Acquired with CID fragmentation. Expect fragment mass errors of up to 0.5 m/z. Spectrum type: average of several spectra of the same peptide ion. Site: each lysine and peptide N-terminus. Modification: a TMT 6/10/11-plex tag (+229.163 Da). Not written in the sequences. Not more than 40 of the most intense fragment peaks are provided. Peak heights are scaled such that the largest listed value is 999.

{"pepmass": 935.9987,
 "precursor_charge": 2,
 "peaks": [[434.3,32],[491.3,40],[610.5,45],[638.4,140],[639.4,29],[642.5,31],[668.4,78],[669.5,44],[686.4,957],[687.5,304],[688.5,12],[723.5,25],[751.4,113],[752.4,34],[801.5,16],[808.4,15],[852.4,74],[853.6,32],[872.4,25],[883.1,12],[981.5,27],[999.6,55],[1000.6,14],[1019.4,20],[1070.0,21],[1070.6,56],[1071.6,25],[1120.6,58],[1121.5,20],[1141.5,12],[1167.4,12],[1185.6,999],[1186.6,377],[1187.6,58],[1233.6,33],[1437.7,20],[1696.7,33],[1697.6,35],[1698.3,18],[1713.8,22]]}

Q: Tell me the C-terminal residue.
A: Arginine, R.

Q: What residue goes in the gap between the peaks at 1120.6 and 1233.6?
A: The interval measures 113.0 and matches leucine or isoleucine (L/I), residue mass 113.1.

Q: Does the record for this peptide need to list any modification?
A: No modification to report.

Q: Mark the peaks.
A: b2 (434.3); b3 (491.3); b4 (638.4); b4 isotope (639.4); y6-H2O (668.4); y6-H2O isotope (669.5); y6 (686.4); y6 isotope (687.5); a5 (723.5); b5 (751.4); b5 isotope (752.4); b6 (852.4); b6 isotope (853.6); y8 (872.4); b7-H2O (981.5); b7 (999.6); b7 isotope (1000.6); b8 (1070.6); b8 isotope (1071.6); y10 (1120.6); y10 isotope (1121.5); b9 (1185.6); b9 isotope (1186.6); y11 (1233.6); y13 (1437.7)

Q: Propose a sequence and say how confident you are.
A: GFGFITFADPTVVDR - 99%

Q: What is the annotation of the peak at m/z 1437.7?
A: Assignment for m/z 1437.7: y13, i.e. the last 13 residues (GFITFADPTVVDR), charge 1+.